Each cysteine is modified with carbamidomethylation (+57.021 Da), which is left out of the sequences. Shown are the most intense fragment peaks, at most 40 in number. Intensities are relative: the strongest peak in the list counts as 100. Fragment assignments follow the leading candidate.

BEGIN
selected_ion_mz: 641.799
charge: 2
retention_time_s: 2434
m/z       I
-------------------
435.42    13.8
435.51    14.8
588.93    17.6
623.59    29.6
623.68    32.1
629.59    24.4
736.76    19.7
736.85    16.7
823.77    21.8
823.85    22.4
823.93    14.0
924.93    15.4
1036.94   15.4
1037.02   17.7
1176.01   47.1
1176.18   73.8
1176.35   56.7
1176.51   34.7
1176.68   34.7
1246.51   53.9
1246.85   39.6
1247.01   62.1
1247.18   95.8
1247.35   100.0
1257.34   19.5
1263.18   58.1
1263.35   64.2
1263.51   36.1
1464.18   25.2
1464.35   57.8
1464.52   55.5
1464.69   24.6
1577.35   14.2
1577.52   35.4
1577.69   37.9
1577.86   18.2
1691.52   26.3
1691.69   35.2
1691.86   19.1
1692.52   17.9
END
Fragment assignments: y3 435.51
Candidate: DDQTSSTILM(+15.99)R
Confidence: tentative
Other contenders: none
Observed mass: 1281.583 Da

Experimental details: The study's record names Mycoplasmoides genitalium G37 and Mycoplasma mycoides subsp. capri str. GM12. Sample details: strain: JCVI-Syn3A; material: membrane-enriched cell fraction; genotype: synthetic minimal genome; medium: SP4 medium with 3 mg/mL maltose; time: stationary phase; extract: trypsin/Lys-C digest, C18 cleanup. Cleavage enzyme: trypsin. Measurements were performed with LTQ Orbitrap Velos Pro as the instrument. Fragment m/z values are accurate only to about 0.5.